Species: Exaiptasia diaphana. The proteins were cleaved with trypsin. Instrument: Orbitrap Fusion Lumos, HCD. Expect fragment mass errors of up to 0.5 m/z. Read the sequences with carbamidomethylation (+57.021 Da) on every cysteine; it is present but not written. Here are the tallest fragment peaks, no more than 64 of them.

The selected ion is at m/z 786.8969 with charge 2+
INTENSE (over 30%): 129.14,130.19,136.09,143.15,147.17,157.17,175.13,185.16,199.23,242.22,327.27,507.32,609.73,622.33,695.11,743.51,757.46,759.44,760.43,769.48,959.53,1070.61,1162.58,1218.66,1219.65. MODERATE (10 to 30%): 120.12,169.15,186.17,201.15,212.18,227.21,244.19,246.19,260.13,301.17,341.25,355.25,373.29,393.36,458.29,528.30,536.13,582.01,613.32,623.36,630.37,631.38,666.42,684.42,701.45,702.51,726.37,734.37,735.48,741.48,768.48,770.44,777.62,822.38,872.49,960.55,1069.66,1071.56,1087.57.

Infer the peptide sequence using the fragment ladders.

In neutral form, the 2+ precursor at m/z 786.8969 has a mass of 1571.779 Da.

y ions in order from the C-terminus, measured from water plus a proton (19.018):
y1 147.17: +128.15 = K/Q
y2 246.19: +99.02 = V
y4 507.32: +261.13 = tentatively C(+57.02) + T, or F + N, or M(+15.99) + N, order unknown
y5 622.33: +115.01 = D
y6 759.44: +137.11 = H
y7 872.49: +113.05 = L/I
y8 959.53: +87.04 = S
y9 1087.57: +128.04 = K/Q
y10 1218.66: +131.09 = M
Interval from the last y ion to the full peptide (MH+): 354.13 = unidentified residues

We read the b series from the N-terminus, starting from a proton (1.007):
b2 185.16: +184.15 = tentatively A + L/I, or P + S, order unknown
b3 242.22: +57.06 = G
b4 355.25: +113.03 = L/I
b ion 701.45: +346.20 = tentatively C(+57.02) + W, order unknown

The steps fix {184.15}GLM(K/Q)SLHD{261.13}V(K/Q), where a mass stands for residues that they leave open. Any L could be I.

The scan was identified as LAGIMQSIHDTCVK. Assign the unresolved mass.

The gap of 184.15 is LA, calculated 184.121.
The gap of 261.13 is TC(+57.02), calculated 261.078.
Its calculated mass is 1571.780 Da, and the precursor gives 1571.779.

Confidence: near certain, 99%
Assigned peaks: 129.14 is y1-H2O | 147.17 is y1 | 157.17 is a2 | 185.16 is b2 | 242.22 is b3 | 246.19 is y2 | 327.27 is a4 | 355.25 is b4 | 458.29 is a5 | 507.32 is y4 | 609.73 is y10^2+ | 622.33 is y5 | 666.42 is y11^2+ | 684.42 is b7-NH3 | 695.11 is y12^2+ | 701.45 is b7 | 741.48 is y6-H2O | 759.44 is y6 | 760.43 is y6 isotope | 872.49 is y7 | 959.53 is y8 | 960.55 is y8 isotope | 1087.57 is y9 | 1218.66 is y10 | 1219.65 is y10 isotope